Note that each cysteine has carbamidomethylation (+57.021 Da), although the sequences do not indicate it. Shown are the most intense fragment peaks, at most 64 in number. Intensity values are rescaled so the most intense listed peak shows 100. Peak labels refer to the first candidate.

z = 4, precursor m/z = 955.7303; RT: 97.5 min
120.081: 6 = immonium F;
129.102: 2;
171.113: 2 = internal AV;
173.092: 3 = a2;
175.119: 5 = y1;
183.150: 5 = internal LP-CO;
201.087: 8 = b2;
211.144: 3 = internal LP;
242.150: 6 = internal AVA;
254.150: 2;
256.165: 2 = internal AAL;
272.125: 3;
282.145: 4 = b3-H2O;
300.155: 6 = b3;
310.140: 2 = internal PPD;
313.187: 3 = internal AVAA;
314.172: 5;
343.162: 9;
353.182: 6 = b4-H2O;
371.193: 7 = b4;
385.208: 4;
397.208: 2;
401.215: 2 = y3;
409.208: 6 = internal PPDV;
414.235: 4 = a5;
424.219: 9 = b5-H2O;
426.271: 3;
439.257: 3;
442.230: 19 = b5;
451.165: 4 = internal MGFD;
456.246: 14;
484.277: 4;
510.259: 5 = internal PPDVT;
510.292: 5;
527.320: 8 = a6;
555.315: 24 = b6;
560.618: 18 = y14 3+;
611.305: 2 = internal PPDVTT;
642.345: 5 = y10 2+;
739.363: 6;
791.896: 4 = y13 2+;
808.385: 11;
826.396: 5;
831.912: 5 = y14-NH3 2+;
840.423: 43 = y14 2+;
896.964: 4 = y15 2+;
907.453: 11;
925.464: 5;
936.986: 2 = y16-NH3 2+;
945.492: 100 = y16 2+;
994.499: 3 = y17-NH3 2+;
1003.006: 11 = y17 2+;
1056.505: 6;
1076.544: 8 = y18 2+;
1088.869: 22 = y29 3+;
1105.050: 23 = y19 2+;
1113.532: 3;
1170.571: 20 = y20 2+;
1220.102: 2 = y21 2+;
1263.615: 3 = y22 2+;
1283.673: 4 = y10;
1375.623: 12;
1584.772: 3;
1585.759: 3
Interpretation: EAVAALPPDVTTQSVMGFDPLPPSDTIYSYVRPER with an M+1 precursor
Conf.: 0.90
Not ruled out: n/a
Molecular formula: C171H264N42O55S
Theoretical neutral mass: 3817.8873 Da
Explained intensity: 78%
Bonds covered: 18 of 34
Observed mass: 3818.892 Da (M+1 peak)
Order taken from the database: E1-A2, P7-Q13, P23-D25, T26-R32, P33-E34

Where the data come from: Derived from Homo sapiens. Digestion protease: trypsin. Tandem mass spectra were obtained by HCD.